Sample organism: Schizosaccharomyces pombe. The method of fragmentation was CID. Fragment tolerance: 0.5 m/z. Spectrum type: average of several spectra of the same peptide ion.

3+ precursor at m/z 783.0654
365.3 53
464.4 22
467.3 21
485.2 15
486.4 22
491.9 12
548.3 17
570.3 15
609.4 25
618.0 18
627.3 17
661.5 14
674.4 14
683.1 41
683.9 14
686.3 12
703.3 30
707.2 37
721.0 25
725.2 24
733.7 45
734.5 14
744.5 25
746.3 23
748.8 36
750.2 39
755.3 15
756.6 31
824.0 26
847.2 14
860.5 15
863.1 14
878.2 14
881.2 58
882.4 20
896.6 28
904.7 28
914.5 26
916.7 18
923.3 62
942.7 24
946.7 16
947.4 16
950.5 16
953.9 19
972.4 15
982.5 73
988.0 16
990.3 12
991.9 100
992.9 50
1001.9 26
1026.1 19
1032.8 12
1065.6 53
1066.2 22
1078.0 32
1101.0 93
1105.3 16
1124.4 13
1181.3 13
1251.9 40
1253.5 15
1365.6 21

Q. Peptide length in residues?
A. The peptide is 22 residues long.

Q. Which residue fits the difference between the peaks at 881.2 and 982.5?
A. A gap of 101.3 fits threonine (T), residue mass 101.0.

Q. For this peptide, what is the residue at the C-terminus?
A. Lysine, written K.

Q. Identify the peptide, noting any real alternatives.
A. LGSNIAFTSVDFLTSSNEVFAK [99%]

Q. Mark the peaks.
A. y3 365.3, y4 464.4, y6 707.2, y8 881.2, y9 982.5, y9 2+ 491.9, y10 2+ 548.3, y16 2+ 896.6, b5 485.2, b7 703.3, b10 990.3, b11 1105.3, b13 1365.6, b13 2+ 683.1, b14 2+ 733.7, b17 2+ 878.2, b18 2+ 942.7, b19 2+ 991.9, b20 2+ 1065.6, b21 2+ 1101.0, b7-NH3 686.3, b10-H2O 972.4, b13-H2O 2+ 674.4

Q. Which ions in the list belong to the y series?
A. y3, y4, y6, y8, y9, y10 and y16.

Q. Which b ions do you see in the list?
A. b5, b7, b10, b11, b13, b14, b17, b18, b19, b20 and b21.